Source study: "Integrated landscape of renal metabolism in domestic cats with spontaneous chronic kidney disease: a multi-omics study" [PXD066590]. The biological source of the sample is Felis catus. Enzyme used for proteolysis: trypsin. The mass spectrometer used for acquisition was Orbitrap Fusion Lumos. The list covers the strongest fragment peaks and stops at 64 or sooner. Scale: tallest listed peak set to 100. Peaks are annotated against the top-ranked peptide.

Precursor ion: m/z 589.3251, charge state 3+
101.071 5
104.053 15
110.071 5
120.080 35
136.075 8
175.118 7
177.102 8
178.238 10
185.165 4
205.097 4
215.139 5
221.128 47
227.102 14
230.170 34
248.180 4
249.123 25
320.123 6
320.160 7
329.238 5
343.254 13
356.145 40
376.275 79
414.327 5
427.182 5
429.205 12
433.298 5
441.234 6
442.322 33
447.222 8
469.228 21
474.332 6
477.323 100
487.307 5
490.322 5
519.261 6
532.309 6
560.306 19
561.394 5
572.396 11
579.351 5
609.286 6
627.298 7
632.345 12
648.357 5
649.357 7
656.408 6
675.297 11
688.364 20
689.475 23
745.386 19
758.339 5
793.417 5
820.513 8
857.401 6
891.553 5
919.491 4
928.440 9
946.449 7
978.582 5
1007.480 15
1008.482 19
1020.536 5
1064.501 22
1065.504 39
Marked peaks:
* 376.28 = y1 +K[TMT6plex]
* 477.32 = y2 +T
* 689.48 = y4 +VL
* 820.51 = y5 +M
* 891.55 = y6 +A
* 978.58 = y7 +S
* 249.12 = b2 +TF
* 320.16 = b3 +A
* 675.30 = b6 +PEE
* 946.45 = b9 +ISA
* 572.40 = y3-H2O
* 857.40 = b8-H2O
* 928.44 = b9-H2O
* 221.13 = a2
* 215.14 = internal LT
* 227.10 = internal PE
* 356.15 = internal PEE
* 427.18 = internal APEE
* 469.23 = internal PEEI
* 627.30 = internal PEEISA
* 104.05 = immonium M
* 120.08 = immonium F
* 230.17 = intact tag
Assignment: TFAPEEISAMVLTK[TMT6plex] [confident, 99%]
Modified residues: a TMT 6/10/11-plex tag on K14 | Chemical formula: C77[13C]4H133N16[15N]O24S | Calculated mass: 1764.9535 Da | Precursor mass error: +0.0 ppm | Cleavages seen: 9 of 13 | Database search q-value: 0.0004 | Organism: Felis catus | Neutral mass: 1764.953 Da | Stretches of unproven order: T1-F2, P4-E6, V11-L12